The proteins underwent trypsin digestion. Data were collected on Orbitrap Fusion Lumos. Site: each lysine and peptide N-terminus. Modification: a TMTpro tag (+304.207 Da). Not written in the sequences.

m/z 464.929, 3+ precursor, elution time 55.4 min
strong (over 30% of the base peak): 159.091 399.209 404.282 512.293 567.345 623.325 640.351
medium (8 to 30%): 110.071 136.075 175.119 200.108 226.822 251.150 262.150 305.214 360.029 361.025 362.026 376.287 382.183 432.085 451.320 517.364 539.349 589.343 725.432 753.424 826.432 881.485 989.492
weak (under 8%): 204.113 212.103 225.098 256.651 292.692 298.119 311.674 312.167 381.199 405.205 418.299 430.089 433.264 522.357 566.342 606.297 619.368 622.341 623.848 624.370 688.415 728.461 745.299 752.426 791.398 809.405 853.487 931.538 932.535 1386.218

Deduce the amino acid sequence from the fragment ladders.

The precursor ion (m/z 464.929, charge 3+) has a neutral mass of 1391.765 Da.

Start at 19.018 (water plus a proton) and follow the y series from the C-terminus:
y1 175.119: +156.101 = R
y2 262.150: +87.031 = S
y3 399.209: +137.059 = H
y4 512.293: +113.084 = L/I
y5 640.351: +128.058 = Q
y6 826.432: +186.081 = W
y7 989.492: +163.060 = Y
MH+ minus the last y ion: 403.28 = V with the terminal +304.21

b series, N-terminal end first, starting from the mass of a proton (1.007):
b1 404.282: +403.275 = V with the terminal +304.21
b2 567.345: +163.063 = Y
b3 753.424: +186.079 = W
b4 881.485: +128.061 = Q

The peptide assignment is VYWQLHSR, for which the calculated mass is 1391.763 Da. The ladders do not distinguish L from I.

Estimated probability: 99%
Interpreted peaks:
175.119 → y1
262.150 → y2
399.209 → y3
200.108 → y3^2
512.293 → y4
256.651 → y4^2
640.351 → y5
826.432 → y6
989.492 → y7
404.282 → b1
567.345 → b2
753.424 → b3
881.485 → b4
381.199 → y3-H2O
382.183 → y3-NH3
622.341 → y5-H2O
623.325 → y5-NH3
311.674 → y5-H2O^2
312.167 → y5-NH3^2
809.405 → y6-NH3
405.205 → y6-NH3^2
376.287 → a1
539.349 → a2
725.432 → a3
853.487 → a4
225.098 → int(HS)
251.150 → int(LH)
110.071 → imm(H)
136.075 → imm(Y)
159.091 → imm(W)
305.214 → tag ion